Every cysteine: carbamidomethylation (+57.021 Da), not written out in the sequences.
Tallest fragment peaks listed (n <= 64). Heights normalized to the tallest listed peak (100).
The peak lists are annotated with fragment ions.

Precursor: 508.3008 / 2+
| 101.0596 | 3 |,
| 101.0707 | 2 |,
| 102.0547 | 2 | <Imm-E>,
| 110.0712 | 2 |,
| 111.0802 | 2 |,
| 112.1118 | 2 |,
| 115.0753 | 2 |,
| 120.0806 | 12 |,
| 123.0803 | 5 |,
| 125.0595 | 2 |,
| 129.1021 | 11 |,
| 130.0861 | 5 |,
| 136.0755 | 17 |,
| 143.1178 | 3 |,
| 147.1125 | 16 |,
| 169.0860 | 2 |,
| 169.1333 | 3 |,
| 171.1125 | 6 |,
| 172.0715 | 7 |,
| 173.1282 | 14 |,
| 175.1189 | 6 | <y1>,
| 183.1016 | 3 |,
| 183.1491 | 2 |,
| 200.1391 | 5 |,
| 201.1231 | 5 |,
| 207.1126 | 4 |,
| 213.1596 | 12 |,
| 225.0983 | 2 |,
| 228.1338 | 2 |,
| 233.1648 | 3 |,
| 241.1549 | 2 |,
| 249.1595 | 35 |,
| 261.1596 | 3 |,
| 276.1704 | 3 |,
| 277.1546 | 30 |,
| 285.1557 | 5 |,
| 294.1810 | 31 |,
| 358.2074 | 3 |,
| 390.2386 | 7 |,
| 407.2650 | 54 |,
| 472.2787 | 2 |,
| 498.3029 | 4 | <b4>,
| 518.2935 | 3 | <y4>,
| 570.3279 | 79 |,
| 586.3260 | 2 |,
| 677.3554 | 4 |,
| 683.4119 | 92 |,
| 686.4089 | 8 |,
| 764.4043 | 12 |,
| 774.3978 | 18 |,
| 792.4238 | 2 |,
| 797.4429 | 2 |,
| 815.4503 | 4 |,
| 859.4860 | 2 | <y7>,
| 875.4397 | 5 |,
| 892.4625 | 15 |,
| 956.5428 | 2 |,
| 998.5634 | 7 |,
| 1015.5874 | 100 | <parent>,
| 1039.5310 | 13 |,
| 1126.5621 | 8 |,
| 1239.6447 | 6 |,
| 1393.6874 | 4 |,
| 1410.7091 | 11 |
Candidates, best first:
* RLIDELTR 0.60
* VLEREKNK 0.15
* something else 0.25
Different peptides fit this precursor.

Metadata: The sample originates from Nicotiana benthamiana. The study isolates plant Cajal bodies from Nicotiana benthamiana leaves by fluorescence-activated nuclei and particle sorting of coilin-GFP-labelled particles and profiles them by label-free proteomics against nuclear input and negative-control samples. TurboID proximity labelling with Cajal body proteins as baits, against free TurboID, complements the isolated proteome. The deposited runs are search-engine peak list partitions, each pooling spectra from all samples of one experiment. Sample conditions: material: leaf nuclear fractions and isolated Cajal bodies; extract: fluorescence-activated sorted nuclei and particles, crosslink reversed; method: label-free, Orbitrap Exploris 480, top20 HCD; pooled peak list. Protease: trypsin. Peaks come from MaxQuant's processed lists, in which most multiply charged fragments are given as 1+.